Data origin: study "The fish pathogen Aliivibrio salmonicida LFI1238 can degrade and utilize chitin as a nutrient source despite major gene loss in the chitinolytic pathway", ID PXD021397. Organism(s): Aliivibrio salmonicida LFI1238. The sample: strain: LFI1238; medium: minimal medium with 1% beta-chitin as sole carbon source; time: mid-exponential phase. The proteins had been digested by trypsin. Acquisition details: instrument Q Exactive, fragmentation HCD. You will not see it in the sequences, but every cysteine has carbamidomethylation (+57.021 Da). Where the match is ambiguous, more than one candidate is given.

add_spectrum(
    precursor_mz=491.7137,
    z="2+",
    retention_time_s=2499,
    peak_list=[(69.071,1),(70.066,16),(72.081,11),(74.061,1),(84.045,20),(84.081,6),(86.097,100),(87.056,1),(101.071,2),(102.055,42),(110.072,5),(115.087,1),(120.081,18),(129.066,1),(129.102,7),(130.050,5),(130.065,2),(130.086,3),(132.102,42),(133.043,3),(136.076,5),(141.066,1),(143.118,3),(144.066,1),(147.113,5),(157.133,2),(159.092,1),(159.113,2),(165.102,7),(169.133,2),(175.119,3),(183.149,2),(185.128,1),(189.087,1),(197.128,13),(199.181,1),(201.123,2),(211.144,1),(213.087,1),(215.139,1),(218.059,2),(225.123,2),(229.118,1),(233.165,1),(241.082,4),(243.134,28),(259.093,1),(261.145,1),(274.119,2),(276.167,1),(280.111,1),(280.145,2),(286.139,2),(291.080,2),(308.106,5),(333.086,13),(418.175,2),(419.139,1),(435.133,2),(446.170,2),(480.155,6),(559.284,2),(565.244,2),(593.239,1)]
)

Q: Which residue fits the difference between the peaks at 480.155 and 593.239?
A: Gap: 113.084 | Match: leucine or isoleucine (L/I) | Residue mass: 113.084

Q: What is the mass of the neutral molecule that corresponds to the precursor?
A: Taking the proton mass 1.00728 off the m/z and then multiplying by 2 gives 981.413 Da.

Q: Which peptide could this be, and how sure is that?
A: FCGDLEEL
Probability correct: 99%
Alternative assignments: none in contention

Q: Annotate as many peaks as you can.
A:
mz,ion
132.10,y1+
261.15,y2+
308.11,b2+
480.16,b4+
593.24,b5+
243.13,y2-H2O+
280.11,a2+
565.24,a5+
201.12,DL-CO internal
218.06,CG internal
229.12,DL internal
241.08,EE-H2O internal
259.09,EE internal
286.14,GDL internal
333.09,CGD internal
446.17,CGDL internal
84.05,imm(E-H2O)
86.10,imm(L/I)
102.06,imm(E)
120.08,imm(F)
133.04,imm(C(cam))

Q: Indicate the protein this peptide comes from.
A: Aerobic respiration control protein ArcA (arcA, B6EKZ0), residues 232 to 239.